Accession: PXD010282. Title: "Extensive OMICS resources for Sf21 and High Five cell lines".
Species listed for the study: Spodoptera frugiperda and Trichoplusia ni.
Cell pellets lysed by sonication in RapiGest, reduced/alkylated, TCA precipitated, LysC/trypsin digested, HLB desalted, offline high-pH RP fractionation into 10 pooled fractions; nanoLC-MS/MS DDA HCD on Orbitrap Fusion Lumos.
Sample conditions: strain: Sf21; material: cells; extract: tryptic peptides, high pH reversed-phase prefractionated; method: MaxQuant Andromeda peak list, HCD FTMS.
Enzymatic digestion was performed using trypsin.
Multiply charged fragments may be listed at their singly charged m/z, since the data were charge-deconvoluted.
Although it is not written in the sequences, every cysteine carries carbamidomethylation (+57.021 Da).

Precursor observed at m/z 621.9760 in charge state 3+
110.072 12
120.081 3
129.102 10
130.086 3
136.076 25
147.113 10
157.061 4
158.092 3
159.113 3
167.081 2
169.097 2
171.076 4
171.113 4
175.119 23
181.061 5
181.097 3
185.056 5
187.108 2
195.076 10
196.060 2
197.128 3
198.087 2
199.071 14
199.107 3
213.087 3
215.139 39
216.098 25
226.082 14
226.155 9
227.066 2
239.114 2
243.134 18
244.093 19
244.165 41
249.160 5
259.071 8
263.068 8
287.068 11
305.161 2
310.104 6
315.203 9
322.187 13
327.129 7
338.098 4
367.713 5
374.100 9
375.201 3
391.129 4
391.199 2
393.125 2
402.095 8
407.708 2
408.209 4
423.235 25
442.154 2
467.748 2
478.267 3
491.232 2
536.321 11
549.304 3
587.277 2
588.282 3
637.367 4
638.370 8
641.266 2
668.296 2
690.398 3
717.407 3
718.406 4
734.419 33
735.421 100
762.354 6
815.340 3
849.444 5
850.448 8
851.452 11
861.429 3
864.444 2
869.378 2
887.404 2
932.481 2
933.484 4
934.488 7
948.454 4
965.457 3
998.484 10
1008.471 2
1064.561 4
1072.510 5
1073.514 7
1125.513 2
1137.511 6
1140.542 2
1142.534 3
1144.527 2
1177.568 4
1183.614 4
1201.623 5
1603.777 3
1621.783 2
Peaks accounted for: y1 (147.113) | y2 (244.165) | y3 (315.203) | y4 (478.267) | y5 (549.304) | y8 (864.444) | y10 (1064.561) | y11 (1201.623) | y15 (1621.783) | b2 (243.134) | y1-H2O (129.102) | y1-NH3 (130.086) | y2-H2O (226.155) | y11-H2O (1183.614) | y15-H2O (1603.777) | a2 (215.139) | imm H (110.072) | imm Y (136.076)
Leading candidate: LEEAGYHTVESVAYAPK
Posterior probability: 99%
Alternatives: none
Formula: C84H126N20O28
Calculated mass: 1862.9050 Da
Mass error: +0.6 ppm
Share of listed intensity explained: 26%
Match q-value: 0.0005
Protein match: DNA repair protein RAD51 homolog (LOC118275572, A0A2H1VPY3)
Species: Spodoptera frugiperda
Observed mass: 1862.906 Da